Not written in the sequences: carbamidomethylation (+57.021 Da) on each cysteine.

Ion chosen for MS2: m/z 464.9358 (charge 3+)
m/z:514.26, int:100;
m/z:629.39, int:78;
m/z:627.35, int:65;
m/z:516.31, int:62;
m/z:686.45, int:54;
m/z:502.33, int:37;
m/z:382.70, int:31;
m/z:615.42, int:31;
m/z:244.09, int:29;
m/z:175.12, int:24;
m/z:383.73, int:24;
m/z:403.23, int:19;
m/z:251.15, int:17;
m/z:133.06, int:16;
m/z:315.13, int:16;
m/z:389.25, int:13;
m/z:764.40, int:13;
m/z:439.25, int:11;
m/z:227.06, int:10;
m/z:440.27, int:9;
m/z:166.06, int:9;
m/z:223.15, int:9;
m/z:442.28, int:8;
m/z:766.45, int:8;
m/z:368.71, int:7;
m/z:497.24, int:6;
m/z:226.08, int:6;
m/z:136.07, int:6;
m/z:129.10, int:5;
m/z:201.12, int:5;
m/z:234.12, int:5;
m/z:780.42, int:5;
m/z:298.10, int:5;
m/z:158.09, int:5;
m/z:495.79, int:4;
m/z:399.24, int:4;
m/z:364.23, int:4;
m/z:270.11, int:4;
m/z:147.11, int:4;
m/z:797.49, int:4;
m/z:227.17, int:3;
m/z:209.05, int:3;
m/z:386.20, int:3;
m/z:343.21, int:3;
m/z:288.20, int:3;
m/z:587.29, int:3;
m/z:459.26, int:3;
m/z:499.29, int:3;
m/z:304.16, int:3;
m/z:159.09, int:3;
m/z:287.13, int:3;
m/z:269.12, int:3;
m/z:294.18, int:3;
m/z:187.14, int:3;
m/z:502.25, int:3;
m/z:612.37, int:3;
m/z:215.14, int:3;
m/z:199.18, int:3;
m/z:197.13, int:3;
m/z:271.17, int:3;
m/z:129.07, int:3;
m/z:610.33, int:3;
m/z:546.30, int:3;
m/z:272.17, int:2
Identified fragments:
158.09,y1-NH3
175.12,y1
199.18,int(LL-CO)
223.15,int(IH-CO)
227.17,int(LL)
251.15,int(IH)
287.13,y2-NH3
304.16,y2
364.23,int(IHL)
382.70,b6^2+
383.73,y6^2+
386.20,y3-NH3
399.24,b3
403.23,y3
439.25,b7^2+
440.27,y7^2+
459.26,parent-NH3^3+
495.79,b8^2+
497.24,b4-NH3
499.29,y4-NH3
514.26,b4
516.31,y4
612.37,y5-NH3
627.35,b5
629.39,y5
764.40,b6
766.45,y6
Peptide: RIEDIHLLVER 99%
PTMs: none
Molecular formula: C61H105N19O18
Precursor mass error: -2.1 ppm
Share of listed intensity explained: 62%
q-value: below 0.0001
Protein: Autotaxin (ENPP2, Q13822)
Protein positions: 440-450
Taxon: Homo sapiens
Observed mass: 1391.786 Da
Order not shown by the fragments: R1-E3

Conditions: Organism of origin: Homo sapiens. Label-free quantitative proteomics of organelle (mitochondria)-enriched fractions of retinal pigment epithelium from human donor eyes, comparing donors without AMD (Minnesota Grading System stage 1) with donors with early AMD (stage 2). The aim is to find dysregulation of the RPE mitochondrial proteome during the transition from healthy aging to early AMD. Sample conditions: material: retinal pigment epithelium, organelle-enriched fraction; clinical group: no AMD (Minnesota Grading System stage 1). Digest: trypsin. What were the spectra measured on? Orbitrap Fusion Lumos.